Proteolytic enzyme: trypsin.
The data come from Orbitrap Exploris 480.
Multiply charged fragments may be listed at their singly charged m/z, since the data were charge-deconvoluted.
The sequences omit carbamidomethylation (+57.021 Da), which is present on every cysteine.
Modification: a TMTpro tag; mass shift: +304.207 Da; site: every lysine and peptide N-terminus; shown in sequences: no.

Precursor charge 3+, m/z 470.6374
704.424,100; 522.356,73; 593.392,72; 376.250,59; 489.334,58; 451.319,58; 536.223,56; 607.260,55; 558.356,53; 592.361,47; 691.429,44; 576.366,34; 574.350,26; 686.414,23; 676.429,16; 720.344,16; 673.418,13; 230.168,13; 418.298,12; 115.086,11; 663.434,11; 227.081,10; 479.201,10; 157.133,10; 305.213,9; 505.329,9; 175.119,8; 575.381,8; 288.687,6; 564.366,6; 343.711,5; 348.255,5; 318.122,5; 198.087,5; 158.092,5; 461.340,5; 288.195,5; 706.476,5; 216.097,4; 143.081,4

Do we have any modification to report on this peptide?
None.

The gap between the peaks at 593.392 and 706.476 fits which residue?
gap=113.084; residue=leucine or isoleucine (L/I); residue mass=113.084

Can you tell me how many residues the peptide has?
A total of 8 residues.

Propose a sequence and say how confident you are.
ALSQIAAK
Conf.: high, 99%

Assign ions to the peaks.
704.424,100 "b4"; 522.356,73 "y2"; 593.392,72 "y3"; 376.250,59 "b1"; 489.334,58 "b2"; 451.319,58 "y1"; 536.223,56 "?"; 607.260,55 "?"; 558.356,53 "b3-H2O"; 592.361,47 "?"; 691.429,44 "?"; 576.366,34 "b3"; 574.350,26 "?"; 686.414,23 "b4-H2O"; 676.429,16 "a4"; 720.344,16 "?"; 673.418,13 "?"; 230.168,13 "?"; 418.298,12 "?"; 115.086,11 "int AA-CO"; 663.434,11 "?"; 227.081,10 "?"; 479.201,10 "?"; 157.133,10 "?"; 305.213,9 "cleaved tag"; 505.329,9 "y2-NH3"; 175.119,8 "?"; 575.381,8 "y3-H2O"; 288.687,6 "y3-NH3^2+"; 564.366,6 "?"; 343.711,5 "?"; 348.255,5 "a1"; 318.122,5 "?"; 198.087,5 "int SQ-H2O"; 158.092,5 "?"; 461.340,5 "a2"; 288.195,5 "?"; 706.476,5 "y4"; 216.097,4 "int SQ"; 143.081,4 "int AA"

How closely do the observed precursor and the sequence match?
Calculated m/z: 470.6372; error: +0.3 ppm.

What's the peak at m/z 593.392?
Ion: y3. m/z: 593.392. Corresponds to the last 3 residues (AAK), charge 1+.

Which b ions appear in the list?
b1, b2, b3 and b4.